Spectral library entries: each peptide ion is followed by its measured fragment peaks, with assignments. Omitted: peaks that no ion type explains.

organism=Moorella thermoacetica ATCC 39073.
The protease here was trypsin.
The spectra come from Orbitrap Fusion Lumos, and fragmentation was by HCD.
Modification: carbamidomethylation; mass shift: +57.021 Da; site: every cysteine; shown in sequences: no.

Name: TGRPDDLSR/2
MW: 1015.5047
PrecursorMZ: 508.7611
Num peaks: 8
158.093 34 y1-NH3
175.119 100 y1
315.178 24 b3
375.235 55 y3
490.268 35 y4
642.287 77 b6
702.341 79 y6
755.372 23 b7
P(correct): 99%

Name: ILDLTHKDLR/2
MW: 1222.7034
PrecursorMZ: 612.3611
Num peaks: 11
110.071 17 immonium H
175.119 57 y1
199.181 25 a2
288.203 100 y2
342.203 19 b3
403.230 24 y3
499.275 16 y8 2+
555.818 15 y9 2+
668.383 15 y5
769.431 19 y6
997.544 27 y8
P(correct): 99%

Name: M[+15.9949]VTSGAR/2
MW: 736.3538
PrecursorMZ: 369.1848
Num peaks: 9
158.093 16 y1-NH3
175.119 44 y1
219.116 65 a2
303.180 14 y3
390.210 34 y4
473.251 10 y5-H2O
474.232 11 y5-NH3
491.257 100 y5
590.329 16 y6
P(correct): 99%